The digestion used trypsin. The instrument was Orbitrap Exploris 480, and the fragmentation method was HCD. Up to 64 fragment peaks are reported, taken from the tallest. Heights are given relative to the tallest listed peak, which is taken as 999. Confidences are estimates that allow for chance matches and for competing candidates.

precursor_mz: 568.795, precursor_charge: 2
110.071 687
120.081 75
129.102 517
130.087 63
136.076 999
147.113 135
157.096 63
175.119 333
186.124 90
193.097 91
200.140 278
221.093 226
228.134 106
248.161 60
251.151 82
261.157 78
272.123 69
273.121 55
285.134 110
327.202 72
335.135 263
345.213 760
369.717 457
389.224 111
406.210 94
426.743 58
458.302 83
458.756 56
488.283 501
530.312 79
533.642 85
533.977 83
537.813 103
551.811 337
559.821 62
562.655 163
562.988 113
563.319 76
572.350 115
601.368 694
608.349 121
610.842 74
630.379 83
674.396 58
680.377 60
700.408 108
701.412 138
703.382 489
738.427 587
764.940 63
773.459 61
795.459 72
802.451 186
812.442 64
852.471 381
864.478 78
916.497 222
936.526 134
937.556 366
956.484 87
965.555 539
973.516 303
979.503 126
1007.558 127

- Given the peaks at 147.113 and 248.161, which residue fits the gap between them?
  The separation is 101.048, consistent with threonine (T) at residue mass 101.048.

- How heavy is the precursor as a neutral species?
  By the relation M = (m/z − 1.00728) × 2, M is 1135.575 Da.

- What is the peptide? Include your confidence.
  YGNVMNIPTK
How sure: 99%

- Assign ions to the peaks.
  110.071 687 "unknown"
120.081 75 "unknown"
129.102 517 "y1-H2O+"
130.087 63 "y1-NH3+"
136.076 999 "Imm-Y"
147.113 135 "y1+"
157.096 63 "unknown"
175.119 333 "unknown"
186.124 90 "unknown"
193.097 91 "a2+"
200.140 278 "unknown"
221.093 226 "b2+"
228.134 106 "unknown"
248.161 60 "y2+"
251.151 82 "unknown"
261.157 78 "unknown"
272.123 69 "unknown"
273.121 55 "unknown"
285.134 110 "unknown"
327.202 72 "y3-H2O+"
335.135 263 "b3+"
345.213 760 "y3+"
369.717 457 "unknown"
389.224 111 "unknown"
406.210 94 "unknown"
426.743 58 "unknown"
458.302 83 "y4+"
458.756 56 "y8++"
488.283 501 "unknown"
530.312 79 "unknown"
533.642 85 "unknown"
533.977 83 "unknown"
537.813 103 "unknown"
551.811 337 "unknown"
559.821 62 "unknown"
562.655 163 "unknown"
562.988 113 "unknown"
563.319 76 "unknown"
572.350 115 "unknown"
601.368 694 "unknown"
608.349 121 "unknown"
610.842 74 "unknown"
630.379 83 "unknown"
674.396 58 "unknown"
680.377 60 "unknown"
700.408 108 "unknown"
701.412 138 "unknown"
703.382 489 "y6+"
738.427 587 "unknown"
764.940 63 "unknown"
773.459 61 "unknown"
795.459 72 "unknown"
802.451 186 "y7+"
812.442 64 "unknown"
852.471 381 "unknown"
864.478 78 "unknown"
916.497 222 "y8+"
936.526 134 "unknown"
937.556 366 "unknown"
956.484 87 "y9-NH3+"
965.555 539 "unknown"
973.516 303 "y9+"
979.503 126 "unknown"
1007.558 127 "unknown"
Probably co-isolated: NLVRPSQGIHLVVDR, 3+, precursor 568.33. Ions: y1+ = 175.119, b2+ = 228.134, y4+ = 488.283, y5+ = 601.368, y6+ = 738.427, b8+ = 852.471, b9+ = 965.555